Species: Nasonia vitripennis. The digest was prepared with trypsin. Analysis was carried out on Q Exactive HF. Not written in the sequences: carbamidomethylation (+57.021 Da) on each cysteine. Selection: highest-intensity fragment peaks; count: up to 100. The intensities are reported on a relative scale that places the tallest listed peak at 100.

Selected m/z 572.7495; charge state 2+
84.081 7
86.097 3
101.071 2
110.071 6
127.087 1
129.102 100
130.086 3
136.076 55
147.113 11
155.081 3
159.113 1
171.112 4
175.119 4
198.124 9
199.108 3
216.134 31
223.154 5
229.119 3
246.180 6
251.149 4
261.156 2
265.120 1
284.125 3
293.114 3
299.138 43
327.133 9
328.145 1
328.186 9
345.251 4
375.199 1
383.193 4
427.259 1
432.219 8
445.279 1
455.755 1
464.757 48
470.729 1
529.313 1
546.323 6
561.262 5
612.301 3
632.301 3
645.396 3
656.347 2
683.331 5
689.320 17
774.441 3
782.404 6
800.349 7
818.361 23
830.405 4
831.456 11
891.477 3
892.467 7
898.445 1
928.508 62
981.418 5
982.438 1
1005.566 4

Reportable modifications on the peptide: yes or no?
The answer is no.

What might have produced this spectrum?
YYEGAEGNNK
Certainty: 99%
Next best: nothing close

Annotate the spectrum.
147.11: y1 | 261.16: y2 | 375.20: y3 | 432.22: y4 | 561.26: y5 | 632.30: y6 | 689.32: y7 | 818.36: y8 | 981.42: y9 | 327.13: b2 | 129.10: y1-H2O | 130.09: y1-NH3 | 800.35: y8-H2O | 299.14: a2 | 84.08: Imm-K-NH3 | 136.08: Imm-Y
Probable second peptide in the scan: SKPGEVTQAVK/2 at m/z 572.32, with 216.13: b2 | 246.18: y2 | 445.28: y4 | 546.32: y5 | 645.40: y6 | 831.46: y8 | 928.51: y9